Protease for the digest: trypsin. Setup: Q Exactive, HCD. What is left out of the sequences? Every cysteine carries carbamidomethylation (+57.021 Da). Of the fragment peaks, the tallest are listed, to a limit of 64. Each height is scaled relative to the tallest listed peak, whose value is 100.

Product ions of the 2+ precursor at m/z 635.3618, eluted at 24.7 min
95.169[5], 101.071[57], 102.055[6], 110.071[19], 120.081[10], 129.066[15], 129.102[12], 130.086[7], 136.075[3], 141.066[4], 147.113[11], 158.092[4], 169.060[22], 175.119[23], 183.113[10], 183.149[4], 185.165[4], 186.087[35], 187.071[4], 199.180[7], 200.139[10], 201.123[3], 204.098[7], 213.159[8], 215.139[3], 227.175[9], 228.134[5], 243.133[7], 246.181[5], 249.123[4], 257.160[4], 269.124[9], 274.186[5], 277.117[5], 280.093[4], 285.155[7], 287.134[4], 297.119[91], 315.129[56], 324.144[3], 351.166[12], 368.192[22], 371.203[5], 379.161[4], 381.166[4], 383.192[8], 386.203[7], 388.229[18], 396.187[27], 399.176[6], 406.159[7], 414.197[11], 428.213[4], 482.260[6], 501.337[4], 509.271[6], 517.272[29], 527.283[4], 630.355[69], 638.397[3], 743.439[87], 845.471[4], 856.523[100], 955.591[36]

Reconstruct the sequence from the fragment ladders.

Precursor m/z = 635.3618, charge = 2+, neutral mass = 1268.709 Da.

y series, C-terminal end first, starting from the mass of water plus a proton (19.018):
y1 175.119: +156.101 = R
y2 274.186: +99.067 = V
y3 388.229: +114.043 = N
y4 517.272: +129.043 = E
y5 630.355: +113.083 = L/I
y6 743.439: +113.084 = L/I
y7 856.523: +113.084 = L/I
y8 955.591: +99.068 = V
Step from the last y ion to MH+: 314.13 = a gap that could be Q + W

b fragments, read from the N-terminus, starting with one proton (1.007):
b 187.071: +186.064 = a gap that could be W, or A + D, or E + G
b 315.129: +128.058 = Q
b 414.197: +99.068 = V
b 527.283: +113.086 = L/I

Partial sequence: [gap 186.064]QVLLLENVR. Read L as L or I.

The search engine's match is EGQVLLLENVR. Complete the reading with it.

186.064 Da is EG, whose residues add up to 186.064.
Whole peptide: calculated 1268.709 Da, measured 1268.709.

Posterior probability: 0.99
Ions assigned: 175.119 y1+, 274.186 y2+, 388.229 y3+, 517.272 y4+, 630.355 y5+, 743.439 y6+, 856.523 y7+, 955.591 y8+, 187.071 b2+, 315.129 b3+, 414.197 b4+, 527.283 b5+, 158.092 y1-NH3+, 257.160 y2-NH3+, 371.203 y3-NH3+, 169.060 b2-H2O+, 297.119 b3-H2O+, 396.187 b4-H2O+, 509.271 b5-H2O+, 102.055 a1+, 287.134 a3+, 386.203 a4+, 185.165 internal VL-CO, 186.087 internal GQ, 199.180 internal LL-CO, 200.139 internal QV-CO, 213.159 internal VL, 215.139 internal LE-CO, 227.175 internal LL, 228.134 internal QV, 243.133 internal LE, 285.155 internal GQV, 101.071 imm Q